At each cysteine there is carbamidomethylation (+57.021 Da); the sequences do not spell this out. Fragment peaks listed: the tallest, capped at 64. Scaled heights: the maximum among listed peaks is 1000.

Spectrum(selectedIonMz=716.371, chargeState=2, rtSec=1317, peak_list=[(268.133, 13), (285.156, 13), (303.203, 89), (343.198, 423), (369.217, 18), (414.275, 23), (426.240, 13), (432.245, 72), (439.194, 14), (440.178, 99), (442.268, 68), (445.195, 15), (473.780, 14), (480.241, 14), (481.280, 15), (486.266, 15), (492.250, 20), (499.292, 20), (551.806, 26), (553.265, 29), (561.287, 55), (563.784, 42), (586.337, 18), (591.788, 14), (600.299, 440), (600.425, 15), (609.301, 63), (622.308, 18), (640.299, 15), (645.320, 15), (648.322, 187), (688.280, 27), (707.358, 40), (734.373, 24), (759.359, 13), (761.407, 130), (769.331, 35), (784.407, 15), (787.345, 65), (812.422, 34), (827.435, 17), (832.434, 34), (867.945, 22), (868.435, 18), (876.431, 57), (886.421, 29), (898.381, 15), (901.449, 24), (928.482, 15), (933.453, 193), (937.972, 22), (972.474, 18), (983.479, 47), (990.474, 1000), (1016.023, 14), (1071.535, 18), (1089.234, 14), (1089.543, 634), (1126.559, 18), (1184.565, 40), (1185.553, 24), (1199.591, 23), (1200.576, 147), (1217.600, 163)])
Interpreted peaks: 303.203 -> y3, 432.245 -> y4, 561.287 -> y5, 648.322 -> y6, 761.407 -> y7, 876.431 -> y8, 933.453 -> y9, 990.474 -> y10, 1089.543 -> y11, 1217.600 -> y12, 609.301 -> y12^2, 343.198 -> b3, 442.268 -> b4, 499.292 -> b5, 1071.535 -> y11-H2O, 1199.591 -> y12-H2O, 1200.576 -> y12-NH3, 600.299 -> y12-H2O^2, 481.280 -> b5-H2O, 707.358 -> prec-H2O^2, 285.156 -> int(QVG), 445.195 -> int(DLSE)
Peptide call: TLQVGGDLSEEVGK [99%]
Modified residues: none; Monoisotopic mass: 1430.7253 Da; Backbone bonds with an ion: 10 of 13; From protein: Rhs element Vgr family protein (MXAN_4800, Q1D312); Precursor neutral mass: 1430.727 Da; Order not shown by the fragments: T1-L2, V12-K14

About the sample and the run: Derived from Myxococcus xanthus DK 1622. Cells grown exponentially in 1% CTT broth; whole-cell SLS lysis, trypsin digest and DIA, or biotin labelling, streptavidin pull-down and on-bead digest with DDA; nanoLC C18, Orbitrap Exploris 480, HCD. Protease used: trypsin. Recorded with HCD fragmentation (instrument: Orbitrap Exploris 480).